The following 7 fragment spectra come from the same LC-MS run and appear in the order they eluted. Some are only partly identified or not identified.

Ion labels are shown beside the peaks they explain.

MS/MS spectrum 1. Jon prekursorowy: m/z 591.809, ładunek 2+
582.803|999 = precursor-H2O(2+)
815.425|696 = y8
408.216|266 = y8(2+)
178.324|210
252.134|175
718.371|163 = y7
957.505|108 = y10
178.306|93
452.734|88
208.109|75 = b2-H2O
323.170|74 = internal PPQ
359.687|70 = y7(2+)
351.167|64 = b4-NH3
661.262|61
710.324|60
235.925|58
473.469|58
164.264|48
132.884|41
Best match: QPAAPPQTTSGK
Reliability: leaning

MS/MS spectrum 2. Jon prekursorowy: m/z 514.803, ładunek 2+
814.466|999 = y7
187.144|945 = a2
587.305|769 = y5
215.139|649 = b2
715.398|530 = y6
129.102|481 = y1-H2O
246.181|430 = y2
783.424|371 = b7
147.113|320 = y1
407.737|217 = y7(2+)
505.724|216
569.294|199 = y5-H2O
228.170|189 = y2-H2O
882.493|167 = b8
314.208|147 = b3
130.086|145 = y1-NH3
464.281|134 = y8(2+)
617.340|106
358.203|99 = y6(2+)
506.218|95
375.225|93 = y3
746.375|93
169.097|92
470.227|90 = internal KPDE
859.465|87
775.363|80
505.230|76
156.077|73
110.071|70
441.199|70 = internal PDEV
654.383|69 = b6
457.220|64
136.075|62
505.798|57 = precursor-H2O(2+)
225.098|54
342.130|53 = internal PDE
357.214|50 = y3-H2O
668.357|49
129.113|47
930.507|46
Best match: TLVKPDEVK
Reliability: fairly confident

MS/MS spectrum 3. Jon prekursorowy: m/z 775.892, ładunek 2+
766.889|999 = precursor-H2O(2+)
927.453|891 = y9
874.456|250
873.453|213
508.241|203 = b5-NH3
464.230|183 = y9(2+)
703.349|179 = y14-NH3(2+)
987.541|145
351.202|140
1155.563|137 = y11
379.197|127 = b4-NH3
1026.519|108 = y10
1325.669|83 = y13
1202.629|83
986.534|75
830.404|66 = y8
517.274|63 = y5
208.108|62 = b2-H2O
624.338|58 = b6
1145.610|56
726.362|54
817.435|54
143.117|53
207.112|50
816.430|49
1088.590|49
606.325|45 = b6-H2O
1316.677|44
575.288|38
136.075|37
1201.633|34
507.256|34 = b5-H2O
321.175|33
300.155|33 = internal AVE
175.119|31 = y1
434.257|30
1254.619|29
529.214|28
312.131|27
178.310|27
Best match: QPAVEVPPSESPASR
Reliability: confident

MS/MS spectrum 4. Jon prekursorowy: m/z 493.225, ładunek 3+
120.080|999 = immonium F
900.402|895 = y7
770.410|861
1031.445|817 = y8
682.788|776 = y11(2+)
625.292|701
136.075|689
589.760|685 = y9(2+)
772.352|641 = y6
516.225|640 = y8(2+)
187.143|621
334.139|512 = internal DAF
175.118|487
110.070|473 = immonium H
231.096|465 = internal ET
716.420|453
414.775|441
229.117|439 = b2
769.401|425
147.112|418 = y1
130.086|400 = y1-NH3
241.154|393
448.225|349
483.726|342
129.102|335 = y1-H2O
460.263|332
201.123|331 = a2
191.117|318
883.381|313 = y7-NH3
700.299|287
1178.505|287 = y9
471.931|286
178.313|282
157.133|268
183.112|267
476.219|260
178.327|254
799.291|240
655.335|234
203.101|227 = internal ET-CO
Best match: LDAFMQEEETHK
Reliability: confident

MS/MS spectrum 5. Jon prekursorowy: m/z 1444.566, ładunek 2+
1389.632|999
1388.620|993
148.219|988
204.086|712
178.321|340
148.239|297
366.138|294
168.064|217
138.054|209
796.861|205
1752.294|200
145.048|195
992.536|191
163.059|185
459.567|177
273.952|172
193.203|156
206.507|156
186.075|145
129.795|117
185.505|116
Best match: none found

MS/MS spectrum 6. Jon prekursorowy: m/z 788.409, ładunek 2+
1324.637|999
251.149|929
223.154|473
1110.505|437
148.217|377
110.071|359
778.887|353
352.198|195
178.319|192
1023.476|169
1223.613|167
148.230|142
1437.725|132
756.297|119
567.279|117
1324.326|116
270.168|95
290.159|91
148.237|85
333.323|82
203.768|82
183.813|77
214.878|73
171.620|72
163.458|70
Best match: not identified

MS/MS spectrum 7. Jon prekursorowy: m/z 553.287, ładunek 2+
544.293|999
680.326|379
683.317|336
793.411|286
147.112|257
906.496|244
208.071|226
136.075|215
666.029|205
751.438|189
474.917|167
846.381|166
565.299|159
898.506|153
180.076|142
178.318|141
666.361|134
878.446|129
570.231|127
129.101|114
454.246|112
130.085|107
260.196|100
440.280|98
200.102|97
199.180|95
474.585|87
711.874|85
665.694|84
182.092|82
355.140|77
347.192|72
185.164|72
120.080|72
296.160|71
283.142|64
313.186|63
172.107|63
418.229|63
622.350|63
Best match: unassigned
Part of the spectrum fits: QALLDFAAEK [z=2] - y1 147.112, b2 200.102, b3 313.186, y3 347.192, y4 418.229, y5 565.299, y6 680.326, y7 793.411, y8 906.496

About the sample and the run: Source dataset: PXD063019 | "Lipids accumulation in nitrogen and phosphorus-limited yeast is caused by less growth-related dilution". Species in the dataset: Yarrowia lipolytica and Rhodotorula toruloides. Conditions of this sample: strain: IFO0880; material: cells; method: label-free data-dependent acquisition, Orbitrap Fusion Lumos. Digestion of the proteins employed trypsin. Fragmentation was carried out by HCD.